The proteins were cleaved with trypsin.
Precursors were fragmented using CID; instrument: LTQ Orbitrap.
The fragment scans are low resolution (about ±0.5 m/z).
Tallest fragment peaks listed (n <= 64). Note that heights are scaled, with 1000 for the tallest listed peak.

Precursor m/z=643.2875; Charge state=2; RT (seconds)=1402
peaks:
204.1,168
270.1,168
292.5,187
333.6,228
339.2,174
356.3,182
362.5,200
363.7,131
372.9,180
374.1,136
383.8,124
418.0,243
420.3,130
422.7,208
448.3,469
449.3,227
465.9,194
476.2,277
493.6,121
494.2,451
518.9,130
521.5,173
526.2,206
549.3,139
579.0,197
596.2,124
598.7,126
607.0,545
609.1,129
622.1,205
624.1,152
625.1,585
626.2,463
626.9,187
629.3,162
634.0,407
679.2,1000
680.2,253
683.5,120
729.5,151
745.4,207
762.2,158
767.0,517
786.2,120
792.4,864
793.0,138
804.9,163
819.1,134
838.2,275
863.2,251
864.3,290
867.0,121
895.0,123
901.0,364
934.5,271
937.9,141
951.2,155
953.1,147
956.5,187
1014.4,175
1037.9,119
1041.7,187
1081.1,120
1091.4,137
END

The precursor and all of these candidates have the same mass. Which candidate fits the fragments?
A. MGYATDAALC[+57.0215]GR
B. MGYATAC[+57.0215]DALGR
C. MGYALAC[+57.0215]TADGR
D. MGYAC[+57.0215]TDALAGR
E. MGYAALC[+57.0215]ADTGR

The peptide is MGYAALC[+57.0215]ADTGR (E).

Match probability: 0.99
Ions assigned: 448.3 is y4 | 679.2 is y6 | 792.4 is y7 | 863.2 is y8 | 934.5 is y9 | 549.3 is y10(2+) | 494.2 is b5 | 607.0 is b6 | 767.0 is b7 | 838.2 is b8 | 476.2 is b5-H2O | 634.0 is precursor-H2O(2+) | 680.2 is y6 13C